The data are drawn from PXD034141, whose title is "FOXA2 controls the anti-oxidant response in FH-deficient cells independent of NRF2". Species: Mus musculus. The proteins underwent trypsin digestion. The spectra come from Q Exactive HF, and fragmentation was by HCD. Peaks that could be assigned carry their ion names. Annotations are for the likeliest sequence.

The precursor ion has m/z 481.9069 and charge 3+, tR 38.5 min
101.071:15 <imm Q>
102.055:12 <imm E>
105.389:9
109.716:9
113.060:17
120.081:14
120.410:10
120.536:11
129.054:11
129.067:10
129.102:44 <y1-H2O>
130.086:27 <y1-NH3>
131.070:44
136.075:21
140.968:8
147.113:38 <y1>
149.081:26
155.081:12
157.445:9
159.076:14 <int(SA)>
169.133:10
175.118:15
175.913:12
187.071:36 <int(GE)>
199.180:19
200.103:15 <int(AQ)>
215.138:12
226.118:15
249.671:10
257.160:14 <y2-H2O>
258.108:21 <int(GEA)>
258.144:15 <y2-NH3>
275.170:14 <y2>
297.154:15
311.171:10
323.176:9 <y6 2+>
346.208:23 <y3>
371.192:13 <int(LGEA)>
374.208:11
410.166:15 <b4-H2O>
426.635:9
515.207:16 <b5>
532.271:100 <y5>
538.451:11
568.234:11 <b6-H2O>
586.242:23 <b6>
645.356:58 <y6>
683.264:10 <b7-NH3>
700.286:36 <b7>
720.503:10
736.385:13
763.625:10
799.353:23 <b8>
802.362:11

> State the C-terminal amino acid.
Lysine, symbol K.

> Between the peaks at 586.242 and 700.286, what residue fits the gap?
That is a gap of 114.044, so it matches asparagine (N) (residue mass 114.043).

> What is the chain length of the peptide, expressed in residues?
The peptide has 14 residues.

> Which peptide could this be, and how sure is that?
DPSQSANVLGEAQK
Reliability: confident

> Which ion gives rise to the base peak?
m/z 532.271 is labelled y5, which refers to the last 5 residues (GEAQK), charge 1+.

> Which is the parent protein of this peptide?
Immunoglobulin G-binding protein A (spa, P38507, Staphylococcus aureus), residues 71 to 84.

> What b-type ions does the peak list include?
b5, b6, b7 and b8.